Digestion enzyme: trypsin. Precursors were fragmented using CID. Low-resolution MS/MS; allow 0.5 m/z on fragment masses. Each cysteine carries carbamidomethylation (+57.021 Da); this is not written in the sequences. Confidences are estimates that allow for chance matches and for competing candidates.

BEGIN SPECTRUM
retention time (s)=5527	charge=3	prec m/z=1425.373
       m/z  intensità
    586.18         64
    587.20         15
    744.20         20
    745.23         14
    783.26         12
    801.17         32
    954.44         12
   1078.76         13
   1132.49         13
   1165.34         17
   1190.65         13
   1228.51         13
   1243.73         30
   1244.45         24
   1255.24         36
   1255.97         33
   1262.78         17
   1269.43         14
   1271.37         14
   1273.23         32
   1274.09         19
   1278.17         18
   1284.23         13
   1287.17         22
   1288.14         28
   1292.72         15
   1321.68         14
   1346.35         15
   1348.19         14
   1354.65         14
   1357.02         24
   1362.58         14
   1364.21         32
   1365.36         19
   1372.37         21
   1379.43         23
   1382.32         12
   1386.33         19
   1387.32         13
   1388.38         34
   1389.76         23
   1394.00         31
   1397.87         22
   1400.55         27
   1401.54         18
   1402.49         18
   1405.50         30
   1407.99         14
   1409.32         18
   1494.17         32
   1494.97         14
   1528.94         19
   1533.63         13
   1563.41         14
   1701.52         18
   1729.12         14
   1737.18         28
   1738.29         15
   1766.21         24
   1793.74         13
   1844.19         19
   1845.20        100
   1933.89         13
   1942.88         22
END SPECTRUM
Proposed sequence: QGQIIYNWQGAQSTQDEVAASAILTAQLDEELGGTPVQSR selected as M+1
P(correct): 50%
Competing matches: QGQIIYN[Deamidated]WQGAQSTQDEVAASAILTAQLDEELGGTPVQSR (15%); QGQIIYNWQ[Deamidated]GAQSTQDEVAASAILTAQLDEELGGTPVQSR (5%); Q[Deamidated]GQIIYNWQGAQSTQDEVAASAILTAQLDEELGGTPVQSR (5%); something else (25%)
Neutral mass: 4273.097 Da (M+1 peak)
Annotated peaks under the best match:
y5	586.18
y7	744.20
y8	801.17
y13	1400.55
y21^2	1078.76
y24^2	1228.51
y33^2	1729.12
b24^2	1287.17
b28^2	1494.17
b32^2	1737.18
b34^2	1793.74
b35^2	1844.19
b37^2	1942.88
y8-H2O	783.26
y12-H2O	1269.43
b24-H2O^2	1278.17
b26-H2O^2	1364.21
y5 13C	587.20
y13 13C	1401.54